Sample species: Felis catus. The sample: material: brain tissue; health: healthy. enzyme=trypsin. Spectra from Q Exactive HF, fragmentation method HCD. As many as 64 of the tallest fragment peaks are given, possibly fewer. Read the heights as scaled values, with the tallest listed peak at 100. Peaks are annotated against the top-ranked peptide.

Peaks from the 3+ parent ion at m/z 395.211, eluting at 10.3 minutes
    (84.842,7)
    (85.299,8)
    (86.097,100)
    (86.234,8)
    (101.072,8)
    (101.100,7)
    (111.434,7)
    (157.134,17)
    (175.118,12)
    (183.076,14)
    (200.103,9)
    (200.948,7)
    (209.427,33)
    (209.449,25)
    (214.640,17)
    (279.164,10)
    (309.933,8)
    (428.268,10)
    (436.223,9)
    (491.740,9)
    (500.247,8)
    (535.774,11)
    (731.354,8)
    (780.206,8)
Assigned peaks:
175.118: y1
428.268: y3
214.640: y3(2+)
279.164: y4(2+)
436.223: y7(2+)
500.247: y8(2+)
535.774: y9(2+)
491.740: y8-NH3(2+)
157.134: a2
200.103: int(AQ)
86.097: L/I immonium
101.072: Q immonium
Hits:
#1 LAQAQDEPRR: confident, 99%
Monoisotopic mass: 1182.6105 Da | Matched intensity: 61% | Backbone bonds with an ion: 6 of 9 | Specificity: one end was not made by the enzyme | Order not shown by the fragments: A4-D6, P8-R9